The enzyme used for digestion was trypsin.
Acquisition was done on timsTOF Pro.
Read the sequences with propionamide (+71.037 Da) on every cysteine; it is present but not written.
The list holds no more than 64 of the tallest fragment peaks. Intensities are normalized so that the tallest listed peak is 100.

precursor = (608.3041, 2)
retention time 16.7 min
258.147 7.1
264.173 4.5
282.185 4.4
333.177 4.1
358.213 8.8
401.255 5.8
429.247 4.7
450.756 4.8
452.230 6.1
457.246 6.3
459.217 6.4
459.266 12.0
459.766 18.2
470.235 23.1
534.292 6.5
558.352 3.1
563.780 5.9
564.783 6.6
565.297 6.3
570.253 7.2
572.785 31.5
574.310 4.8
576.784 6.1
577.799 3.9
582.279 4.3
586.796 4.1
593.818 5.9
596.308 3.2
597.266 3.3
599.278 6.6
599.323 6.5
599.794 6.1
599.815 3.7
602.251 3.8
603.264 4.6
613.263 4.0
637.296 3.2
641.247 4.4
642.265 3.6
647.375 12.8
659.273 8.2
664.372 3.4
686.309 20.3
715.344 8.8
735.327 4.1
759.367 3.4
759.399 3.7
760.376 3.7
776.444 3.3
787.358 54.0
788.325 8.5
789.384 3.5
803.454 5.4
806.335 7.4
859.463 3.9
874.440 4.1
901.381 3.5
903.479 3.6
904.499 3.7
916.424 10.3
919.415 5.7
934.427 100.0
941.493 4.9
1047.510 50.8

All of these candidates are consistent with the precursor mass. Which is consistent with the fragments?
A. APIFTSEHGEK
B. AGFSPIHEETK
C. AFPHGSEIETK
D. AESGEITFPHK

Option A: APIFTSEHGEK. Matched b and y ions per candidate: 9 for A, 1 for B, 2 for C and 1 for D.

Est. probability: 99%
Labelled peaks: 934.427 [y8+]; 787.358 [y7+]; 1047.510 [y9+]; 572.785 [y10++]; 470.235 [y4+]; 686.309 [y6+]; 916.424 [y8-H2O+]; 358.213 [internal PIF]; 258.147 [y2-H2O+]; 599.278 [y5+]; 599.323 [b6-H2O+]; 452.230 [y4-H2O+]; 599.794 [precursor-NH3++]; 563.780 [y10-H2O++]; 401.255 [a4+]; 429.247 [b4+]; 264.173 [b3-H2O+]; 333.177 [y3+]